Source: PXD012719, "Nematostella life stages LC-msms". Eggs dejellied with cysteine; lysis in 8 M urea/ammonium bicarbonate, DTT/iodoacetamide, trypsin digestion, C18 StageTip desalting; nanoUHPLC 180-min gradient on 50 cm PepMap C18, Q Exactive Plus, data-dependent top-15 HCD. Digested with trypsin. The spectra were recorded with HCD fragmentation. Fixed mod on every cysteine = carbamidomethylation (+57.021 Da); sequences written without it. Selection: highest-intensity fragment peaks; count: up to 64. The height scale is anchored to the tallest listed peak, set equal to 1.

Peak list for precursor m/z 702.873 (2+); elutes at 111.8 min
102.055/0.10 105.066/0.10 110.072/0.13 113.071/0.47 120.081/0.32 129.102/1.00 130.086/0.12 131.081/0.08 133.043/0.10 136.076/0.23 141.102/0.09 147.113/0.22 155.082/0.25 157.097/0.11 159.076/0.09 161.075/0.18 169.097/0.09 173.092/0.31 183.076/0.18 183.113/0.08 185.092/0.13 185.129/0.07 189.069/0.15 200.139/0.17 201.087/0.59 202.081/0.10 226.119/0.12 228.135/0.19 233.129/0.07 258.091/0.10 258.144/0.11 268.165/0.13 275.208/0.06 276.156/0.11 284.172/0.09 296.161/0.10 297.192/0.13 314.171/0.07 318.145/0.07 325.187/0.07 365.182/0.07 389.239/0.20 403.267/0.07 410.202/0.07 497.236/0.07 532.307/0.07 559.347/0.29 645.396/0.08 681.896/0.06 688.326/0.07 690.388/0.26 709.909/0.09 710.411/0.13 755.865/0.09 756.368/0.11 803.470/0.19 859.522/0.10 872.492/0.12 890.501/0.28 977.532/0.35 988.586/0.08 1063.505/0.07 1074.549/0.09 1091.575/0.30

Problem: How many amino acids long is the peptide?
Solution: 13 residues long.

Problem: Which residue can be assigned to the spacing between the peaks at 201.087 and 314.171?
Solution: A difference of 113.084 is observed; it matches leucine or isoleucine (L/I), residue mass 113.084.

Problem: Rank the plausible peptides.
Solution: EALNSSLMGLLEK
Probability: 0.99

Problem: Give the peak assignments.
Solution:
a1	102.055
y1-H2O	129.102
y1-NH3	130.086
y1	147.113
internal MG-CO	161.075
a2	173.092
b2-H2O	183.076
internal AL	185.129
internal MG	189.069
b2	201.087
internal NS	202.081
internal LN	228.135
y2-H2O	258.144
y2	276.156
b3-H2O	296.161
b3	314.171
y3	389.239
b4-H2O	410.202
b5-H2O	497.236
y5	559.347
y6	690.388
y7	803.470
y8-H2O	872.492
y8	890.501
y9	977.532
y10-NH3	1074.549
y10	1091.575
Likely also present: AKPGLSSFGESPAGVGPYLQTLIEGAKK/4 at m/z 701.38, with b2 200.139, y2 275.208, b3 297.192, y4 403.267, y5 532.307, y6 645.396, y8 859.522